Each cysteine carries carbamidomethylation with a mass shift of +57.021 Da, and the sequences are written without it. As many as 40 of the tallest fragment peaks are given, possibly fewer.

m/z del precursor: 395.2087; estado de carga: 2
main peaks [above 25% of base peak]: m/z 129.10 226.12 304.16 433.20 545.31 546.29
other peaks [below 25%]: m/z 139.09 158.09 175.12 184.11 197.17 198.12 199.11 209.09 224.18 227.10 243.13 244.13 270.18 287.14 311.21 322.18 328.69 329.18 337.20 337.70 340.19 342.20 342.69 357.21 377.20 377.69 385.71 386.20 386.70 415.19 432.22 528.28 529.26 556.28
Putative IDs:
#1 VGSLEER	90%
Mods: none
Chemical formula: C32H56N10O13
Calculated mass: 788.4028 Da
Mass error: +0.0 ppm
Matched intensity: 70%
Source protein: Angiopoietin-like 3 (angptl3, A0A8C4IPL5)
Location: 151-157
Protein's organism: Dicentrarchus labrax
Measured neutral mass: 788.403 Da
Peaks accounted for:
129.10 → a2
139.09 → b2-H2O
158.09 → y1-NH3
175.12 → y1
226.12 → b3-H2O
243.13 → int LE
244.13 → b3
287.14 → y2-NH3
304.16 → y2
357.21 → b4
386.20 → precursor-H2O^2
386.70 → precursor-NH3^2
415.19 → y3-H2O
433.20 → y3
528.28 → y4-H2O
529.26 → y4-NH3
546.29 → y4

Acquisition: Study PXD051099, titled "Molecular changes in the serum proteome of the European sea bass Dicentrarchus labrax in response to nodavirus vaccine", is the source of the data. Origin (species): Dicentrarchus labrax. Sample conditions: material: blood serum. Digested with trypsin. For these measurements the instrument was Orbitrap Exploris 480.